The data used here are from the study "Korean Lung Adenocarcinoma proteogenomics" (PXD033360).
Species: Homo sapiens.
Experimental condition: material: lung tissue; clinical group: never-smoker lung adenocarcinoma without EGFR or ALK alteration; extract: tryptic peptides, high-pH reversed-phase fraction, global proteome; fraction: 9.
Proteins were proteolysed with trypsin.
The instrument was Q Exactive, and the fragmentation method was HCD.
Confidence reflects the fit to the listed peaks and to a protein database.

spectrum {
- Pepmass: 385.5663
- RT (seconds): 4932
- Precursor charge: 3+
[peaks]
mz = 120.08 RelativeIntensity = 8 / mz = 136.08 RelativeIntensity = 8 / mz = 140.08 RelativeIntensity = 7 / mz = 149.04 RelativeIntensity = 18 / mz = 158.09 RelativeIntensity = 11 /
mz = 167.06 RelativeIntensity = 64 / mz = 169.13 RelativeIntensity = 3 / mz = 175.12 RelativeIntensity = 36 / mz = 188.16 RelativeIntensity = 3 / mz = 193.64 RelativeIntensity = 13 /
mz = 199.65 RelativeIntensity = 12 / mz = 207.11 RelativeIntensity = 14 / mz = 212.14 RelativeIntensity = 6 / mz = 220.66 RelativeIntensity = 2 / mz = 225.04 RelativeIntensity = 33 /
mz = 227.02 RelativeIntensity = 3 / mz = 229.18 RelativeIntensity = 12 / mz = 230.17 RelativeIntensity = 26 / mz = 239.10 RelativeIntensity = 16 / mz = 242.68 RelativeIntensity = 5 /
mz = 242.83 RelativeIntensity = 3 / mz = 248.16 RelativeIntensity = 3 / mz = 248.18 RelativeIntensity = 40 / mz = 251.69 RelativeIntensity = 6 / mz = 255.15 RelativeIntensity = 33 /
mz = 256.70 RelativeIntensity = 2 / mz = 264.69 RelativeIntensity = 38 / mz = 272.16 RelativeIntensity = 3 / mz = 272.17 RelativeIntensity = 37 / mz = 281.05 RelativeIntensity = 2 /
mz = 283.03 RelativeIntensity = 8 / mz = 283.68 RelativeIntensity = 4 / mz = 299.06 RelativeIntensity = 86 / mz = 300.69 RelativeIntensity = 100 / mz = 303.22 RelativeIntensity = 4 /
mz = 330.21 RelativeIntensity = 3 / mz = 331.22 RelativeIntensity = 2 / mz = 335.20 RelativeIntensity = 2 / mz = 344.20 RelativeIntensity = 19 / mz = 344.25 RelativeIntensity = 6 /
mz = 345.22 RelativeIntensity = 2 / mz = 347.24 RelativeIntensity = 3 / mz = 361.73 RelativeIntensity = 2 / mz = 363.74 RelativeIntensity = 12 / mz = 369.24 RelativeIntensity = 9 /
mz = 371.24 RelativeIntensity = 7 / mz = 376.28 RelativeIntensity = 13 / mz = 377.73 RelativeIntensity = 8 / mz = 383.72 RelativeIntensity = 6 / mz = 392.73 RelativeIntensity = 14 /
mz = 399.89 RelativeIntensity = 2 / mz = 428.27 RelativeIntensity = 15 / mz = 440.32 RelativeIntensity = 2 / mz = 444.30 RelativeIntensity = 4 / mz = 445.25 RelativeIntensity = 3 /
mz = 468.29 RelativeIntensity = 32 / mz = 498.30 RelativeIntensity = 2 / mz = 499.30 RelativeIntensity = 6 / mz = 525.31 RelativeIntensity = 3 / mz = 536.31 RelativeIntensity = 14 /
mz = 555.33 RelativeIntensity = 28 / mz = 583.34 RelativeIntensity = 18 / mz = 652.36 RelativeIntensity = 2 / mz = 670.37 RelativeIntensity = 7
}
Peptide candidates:
* (+229.16)-RVDSPVPR [secure, 99%]
Mods: a TMT 6/10/11-plex tag on the N-terminus
Mass error: +0.0 ppm
Cleavages seen: 6 of 7
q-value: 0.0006
Protein's organism: Homo sapiens
Precursor neutral mass: 1153.677 Da
Stretches of unproven order: V2-D3
Fragment annotation:
158.09	y1-NH3
175.12	y1
193.64	b1^2
230.17	intact tag
255.15	y2-NH3
272.17	y2
300.69	b3^2
335.20	b4-H2O^2
344.20	b4^2
371.24	y3
383.72	b5-H2O^2
392.73	b5^2
468.29	y4
555.33	y5
583.34	b3-NH3
670.37	b4-NH3